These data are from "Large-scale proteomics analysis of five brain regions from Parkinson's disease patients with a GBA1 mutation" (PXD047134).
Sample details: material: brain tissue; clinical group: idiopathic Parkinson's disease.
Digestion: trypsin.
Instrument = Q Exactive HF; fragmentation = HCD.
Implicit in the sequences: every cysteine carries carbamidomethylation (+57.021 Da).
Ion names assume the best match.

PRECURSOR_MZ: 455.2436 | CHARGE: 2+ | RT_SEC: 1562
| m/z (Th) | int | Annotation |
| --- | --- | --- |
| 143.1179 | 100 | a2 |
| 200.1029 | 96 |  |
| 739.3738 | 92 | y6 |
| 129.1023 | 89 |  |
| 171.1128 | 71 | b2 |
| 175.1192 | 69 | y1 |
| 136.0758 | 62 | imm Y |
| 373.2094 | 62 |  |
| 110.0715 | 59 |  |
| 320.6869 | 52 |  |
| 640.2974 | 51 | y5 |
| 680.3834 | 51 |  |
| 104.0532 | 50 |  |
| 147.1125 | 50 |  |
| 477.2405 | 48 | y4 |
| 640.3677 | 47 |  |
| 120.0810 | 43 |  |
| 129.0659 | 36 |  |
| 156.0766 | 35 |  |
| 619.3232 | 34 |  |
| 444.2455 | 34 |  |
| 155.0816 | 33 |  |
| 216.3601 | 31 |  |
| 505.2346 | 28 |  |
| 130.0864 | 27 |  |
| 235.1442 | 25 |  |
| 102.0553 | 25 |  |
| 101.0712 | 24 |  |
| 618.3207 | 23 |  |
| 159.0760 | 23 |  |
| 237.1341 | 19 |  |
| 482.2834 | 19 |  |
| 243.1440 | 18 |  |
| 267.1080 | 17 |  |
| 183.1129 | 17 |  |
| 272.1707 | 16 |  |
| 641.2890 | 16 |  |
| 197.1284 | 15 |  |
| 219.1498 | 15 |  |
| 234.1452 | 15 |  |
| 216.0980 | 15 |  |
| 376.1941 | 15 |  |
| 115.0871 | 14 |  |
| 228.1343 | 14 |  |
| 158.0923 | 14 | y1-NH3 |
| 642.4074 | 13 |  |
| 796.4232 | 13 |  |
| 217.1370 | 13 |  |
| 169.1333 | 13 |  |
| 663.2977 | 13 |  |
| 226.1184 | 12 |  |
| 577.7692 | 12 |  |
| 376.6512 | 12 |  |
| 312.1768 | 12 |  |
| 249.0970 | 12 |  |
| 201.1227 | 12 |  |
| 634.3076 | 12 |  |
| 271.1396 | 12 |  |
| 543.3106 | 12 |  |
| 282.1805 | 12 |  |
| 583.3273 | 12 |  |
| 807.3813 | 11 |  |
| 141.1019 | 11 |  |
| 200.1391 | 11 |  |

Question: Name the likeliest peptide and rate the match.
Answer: AVVYSNTR
Probability correct: 98%

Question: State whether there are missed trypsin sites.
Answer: None.